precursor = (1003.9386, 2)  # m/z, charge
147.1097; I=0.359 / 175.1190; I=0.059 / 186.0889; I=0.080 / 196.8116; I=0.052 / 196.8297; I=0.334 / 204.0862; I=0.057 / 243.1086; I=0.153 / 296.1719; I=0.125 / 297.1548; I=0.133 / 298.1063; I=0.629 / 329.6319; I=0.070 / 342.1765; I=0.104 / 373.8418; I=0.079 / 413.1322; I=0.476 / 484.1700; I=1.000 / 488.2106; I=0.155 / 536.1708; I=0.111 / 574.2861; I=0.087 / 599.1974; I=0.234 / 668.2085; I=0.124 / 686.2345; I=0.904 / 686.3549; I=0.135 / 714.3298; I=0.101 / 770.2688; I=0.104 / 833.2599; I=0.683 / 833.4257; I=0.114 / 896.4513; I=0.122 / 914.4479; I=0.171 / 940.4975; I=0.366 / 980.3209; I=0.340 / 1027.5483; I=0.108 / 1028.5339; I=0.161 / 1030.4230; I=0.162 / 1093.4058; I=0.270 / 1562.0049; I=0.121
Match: ANGVKDESILFM[Oxidation]SDADC[Trioxidation]K (90%)
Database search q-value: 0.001
Observed mass: 2005.863 Da
Fragment matches: y2 +C[Trioxidation]K (298.1063), y3 +D (413.1322), y4 +A (484.1700), y5 +D (599.1974), y6 +S (686.2345), y7 +M[Oxidation] (833.2599), y8 +F (980.3209), y9 +L (1093.4058), b2 +AN (186.0889), b3 +G (243.1086), b4 +V (342.1765), b7 +KDE (714.3298), b9 +SI (914.4479), b10 +L (1027.5483), y6-H2O (668.2085), b9-H2O (896.4513)

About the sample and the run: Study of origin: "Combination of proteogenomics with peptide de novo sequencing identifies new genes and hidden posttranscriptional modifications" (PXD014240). Sampled organism(s): Sordaria macrospora. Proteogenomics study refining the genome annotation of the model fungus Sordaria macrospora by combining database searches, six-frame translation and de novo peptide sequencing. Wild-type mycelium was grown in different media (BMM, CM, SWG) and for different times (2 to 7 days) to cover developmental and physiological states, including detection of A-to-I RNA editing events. The proteins had been digested by trypsin.